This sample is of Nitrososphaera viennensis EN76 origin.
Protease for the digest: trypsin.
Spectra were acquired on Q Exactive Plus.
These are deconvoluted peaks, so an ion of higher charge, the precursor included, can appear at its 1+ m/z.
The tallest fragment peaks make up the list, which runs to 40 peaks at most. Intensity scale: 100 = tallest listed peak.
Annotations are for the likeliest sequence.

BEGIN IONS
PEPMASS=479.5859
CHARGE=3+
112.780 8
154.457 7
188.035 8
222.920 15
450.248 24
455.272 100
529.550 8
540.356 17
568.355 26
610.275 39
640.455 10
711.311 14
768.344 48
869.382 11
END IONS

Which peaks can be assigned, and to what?
450.248 y3 +FQR, 610.275 y4 +C[+57.0215], 768.344 y6 +GT, 869.382 y7 +T, 455.272 b4, 568.355 b5 +L, 540.356 a5

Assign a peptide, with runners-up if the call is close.
RLGQLTGTC[+57.0215]FQR, very high

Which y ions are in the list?
y3, y4, y6 and y7.

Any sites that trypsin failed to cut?
The sequence shows 1: after R1.

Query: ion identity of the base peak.
It is b4 at m/z 455.272: the first 4 residues (RLGQ), charge 1+.

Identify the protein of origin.
4-hydroxybutyryl-CoA dehydratase (NVIE_017160, A0A060HL93), residues 90 to 101.